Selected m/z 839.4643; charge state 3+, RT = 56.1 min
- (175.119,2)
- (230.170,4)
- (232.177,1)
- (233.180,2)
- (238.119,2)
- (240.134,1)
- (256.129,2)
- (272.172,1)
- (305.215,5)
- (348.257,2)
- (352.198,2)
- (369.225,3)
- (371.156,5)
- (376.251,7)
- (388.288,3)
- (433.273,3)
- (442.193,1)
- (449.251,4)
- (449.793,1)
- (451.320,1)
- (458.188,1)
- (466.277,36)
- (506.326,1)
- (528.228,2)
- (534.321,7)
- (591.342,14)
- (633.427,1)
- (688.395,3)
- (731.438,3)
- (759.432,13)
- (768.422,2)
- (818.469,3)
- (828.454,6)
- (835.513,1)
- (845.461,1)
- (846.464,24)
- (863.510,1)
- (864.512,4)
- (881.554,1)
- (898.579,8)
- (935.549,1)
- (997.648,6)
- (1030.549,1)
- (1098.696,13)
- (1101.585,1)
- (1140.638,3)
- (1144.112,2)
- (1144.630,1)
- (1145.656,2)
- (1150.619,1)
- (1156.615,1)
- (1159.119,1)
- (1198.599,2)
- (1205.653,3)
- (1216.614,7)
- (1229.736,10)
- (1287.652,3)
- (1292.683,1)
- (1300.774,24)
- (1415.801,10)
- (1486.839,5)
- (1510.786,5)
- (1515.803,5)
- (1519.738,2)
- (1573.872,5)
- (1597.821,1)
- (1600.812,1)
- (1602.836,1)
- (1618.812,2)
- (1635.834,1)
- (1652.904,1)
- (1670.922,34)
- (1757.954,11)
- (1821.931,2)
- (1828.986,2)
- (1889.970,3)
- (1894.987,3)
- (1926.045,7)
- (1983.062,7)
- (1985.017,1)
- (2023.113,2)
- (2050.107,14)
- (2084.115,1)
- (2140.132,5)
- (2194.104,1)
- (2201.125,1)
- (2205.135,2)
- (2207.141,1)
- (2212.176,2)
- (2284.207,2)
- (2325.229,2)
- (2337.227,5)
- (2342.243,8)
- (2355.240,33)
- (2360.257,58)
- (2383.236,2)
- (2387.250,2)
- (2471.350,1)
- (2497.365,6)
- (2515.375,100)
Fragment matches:
* 175.119 = y(1)
* 238.119 = internal TGP-H2O
* 256.129 = internal TGP
* 272.172 = y(2)
* 305.215 = cleaved tag
* 348.257 = a(1)
* 352.198 = y(3)-NH3
* 369.225 = y(3)
* 371.156 = internal PSAD
* 376.251 = b(1)
* 433.273 = b(2)
* 442.193 = internal PSADA
* 449.251 = y(4)-NH3
* 449.793 = y(5)++
* 466.277 = y(4)
* 506.326 = a(3)
* 534.321 = b(3)
* 591.342 = b(4)
* 633.427 = internal TVK[TMTpro]
* 688.395 = b(5)
* 731.438 = a(6)
* 759.432 = b(6)
* 818.469 = a(7)
* 828.454 = b(7)-H2O
* 846.464 = b(7)
* 881.554 = y(5)-NH3
* 898.579 = y(5)
* 997.648 = y(6)
* 1030.549 = b(9)
* 1098.696 = y(7)
* 1101.585 = b(10)
* 1198.599 = b(11)-H2O
* 1216.614 = b(11)
* 1229.736 = y(8)
* 1287.652 = b(12)
* 1300.774 = y(9)
* 1415.801 = y(10)
* 1486.839 = y(11)
* 1519.738 = b(14)
* 1573.872 = y(12)
* 1618.812 = b(15)
* 1652.904 = y(13)-H2O
* 1670.922 = y(13)
* 1757.954 = y(14)
* 1828.986 = y(15)
* 1926.045 = y(16)
* 1983.062 = y(17)
* 2084.115 = y(18)
* 2325.229 = b(19)-NH3
First choice: [TMTpro]-AGTGPASPSADAMTVK[TMTpro]PPPR (prob. 99%)
Mods: a TMTpro tag on the N-terminus and a TMTpro tag on K16 | Chemical formula: C97[13C]14H184N26[15N]4O33S | Source protein: Contactin-2 (Cntn2, P22063) | Position in protein: 896-915 | Organism: Rattus norvegicus | Residues the ladder does not order: none

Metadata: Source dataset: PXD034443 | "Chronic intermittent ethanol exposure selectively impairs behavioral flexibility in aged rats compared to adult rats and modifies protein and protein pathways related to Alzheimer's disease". Sampled organism(s): Rattus norvegicus. Sample details: material: hippocampus; time: young adult (8 weeks old at start); tmt mix: ethanol gavage and water gavage rats; fraction: 5. Proteins were proteolysed with trypsin. Note that the instrument was Q Exactive HF.